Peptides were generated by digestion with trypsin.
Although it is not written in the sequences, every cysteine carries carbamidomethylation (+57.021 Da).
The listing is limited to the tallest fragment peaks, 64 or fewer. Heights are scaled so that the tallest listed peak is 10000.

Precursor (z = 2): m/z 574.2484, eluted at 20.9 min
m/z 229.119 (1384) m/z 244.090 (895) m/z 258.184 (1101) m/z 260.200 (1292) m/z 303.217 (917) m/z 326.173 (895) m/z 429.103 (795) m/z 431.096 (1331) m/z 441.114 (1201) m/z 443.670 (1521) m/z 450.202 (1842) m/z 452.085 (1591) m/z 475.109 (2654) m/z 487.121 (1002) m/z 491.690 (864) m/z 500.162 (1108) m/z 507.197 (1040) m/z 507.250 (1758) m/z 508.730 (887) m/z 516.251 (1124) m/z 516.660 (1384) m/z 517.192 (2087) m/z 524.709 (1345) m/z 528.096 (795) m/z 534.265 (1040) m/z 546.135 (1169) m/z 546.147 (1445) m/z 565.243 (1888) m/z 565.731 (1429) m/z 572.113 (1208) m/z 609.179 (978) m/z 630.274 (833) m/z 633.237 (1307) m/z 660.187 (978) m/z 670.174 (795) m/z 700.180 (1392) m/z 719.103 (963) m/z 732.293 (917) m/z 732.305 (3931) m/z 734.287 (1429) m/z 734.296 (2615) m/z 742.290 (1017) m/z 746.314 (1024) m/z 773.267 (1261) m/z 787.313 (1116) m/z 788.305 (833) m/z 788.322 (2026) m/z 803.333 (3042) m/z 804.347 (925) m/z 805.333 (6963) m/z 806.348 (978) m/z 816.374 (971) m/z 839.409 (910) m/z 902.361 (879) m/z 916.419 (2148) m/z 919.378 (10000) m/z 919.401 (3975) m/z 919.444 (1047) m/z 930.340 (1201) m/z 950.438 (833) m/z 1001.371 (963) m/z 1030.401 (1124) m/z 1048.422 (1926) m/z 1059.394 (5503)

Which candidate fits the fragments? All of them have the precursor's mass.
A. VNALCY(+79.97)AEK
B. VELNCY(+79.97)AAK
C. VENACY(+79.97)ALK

Chosen: C (VENACY(+79.97)ALK). Looking at matched b and y ions, we get 3 for A, 6 for B and 8 for C.

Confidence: 99%
Fragment matches: b2 at 229.119, y2 at 260.200, ACY(+79.97) internal at 475.109, y8^2+ at 524.709, ACY(+79.97)A internal at 546.147, p-18^2+ at 565.243, p-17^2+ at 565.731, y5 at 734.296, y6-17 at 788.305, y6 at 805.333, y7-17 at 902.361, y7 at 919.378, b8 at 1001.371, y8-18 at 1030.401, y8 at 1048.422